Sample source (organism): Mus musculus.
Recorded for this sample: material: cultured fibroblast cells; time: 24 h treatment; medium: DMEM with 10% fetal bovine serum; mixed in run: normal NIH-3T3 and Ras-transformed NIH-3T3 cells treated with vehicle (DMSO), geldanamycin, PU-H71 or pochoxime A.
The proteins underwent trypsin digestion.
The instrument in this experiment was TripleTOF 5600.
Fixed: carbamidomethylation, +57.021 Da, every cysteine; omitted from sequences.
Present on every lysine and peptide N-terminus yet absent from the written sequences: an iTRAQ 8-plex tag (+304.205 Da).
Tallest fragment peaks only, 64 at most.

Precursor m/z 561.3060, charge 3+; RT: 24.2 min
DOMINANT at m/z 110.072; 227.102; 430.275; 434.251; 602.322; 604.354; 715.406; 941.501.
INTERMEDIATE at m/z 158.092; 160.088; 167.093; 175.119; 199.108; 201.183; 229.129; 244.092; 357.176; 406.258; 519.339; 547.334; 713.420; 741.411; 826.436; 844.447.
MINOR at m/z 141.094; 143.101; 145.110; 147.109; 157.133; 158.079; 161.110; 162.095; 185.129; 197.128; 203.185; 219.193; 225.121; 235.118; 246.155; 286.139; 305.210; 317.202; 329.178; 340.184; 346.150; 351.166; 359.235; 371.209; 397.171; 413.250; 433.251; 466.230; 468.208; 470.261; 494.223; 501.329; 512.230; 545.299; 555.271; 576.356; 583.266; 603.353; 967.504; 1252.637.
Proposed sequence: ELGHPEIGDAIAR, probability 99%
PTMs: only the fixed ones; Monoisotopic mass: 1680.9102 Da; Precursor error: -8.3 ppm; Explained intensity: 86%; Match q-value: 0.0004; From protein: Farnesyl pyrophosphate synthase (Fdps, Q920E5); Neutral mass: 1680.896 Da; Order not fixed by the main ion series: none
Labelled peaks:
110.072	H immonium
604.354	b3+
941.501	y9+
434.251	b1+
715.406	y7+
430.275	y4+
602.322	y6+
227.102	internal PE
844.447	y8+
199.108	internal PE-CO
713.420	a4+
547.334	b2+
175.119	y1+
741.411	b4+
229.129	y2-NH3+
357.176	internal IGDA
158.092	y1-NH3+
406.258	a1+
519.339	a2+
826.436	y8-H2O+
244.092	internal GDA
967.504	b6+
286.139	internal IGD
512.230	internal PEIGD
545.299	y5+
305.210	tag ion
371.209	b4++
583.266	internal PEIGDA
246.155	y2+
185.129	internal AI
1252.637	b9+
340.184	internal PEI
157.133	internal AI-CO
576.356	a3+
235.118	internal HP
359.235	y3+
413.250	y4-NH3+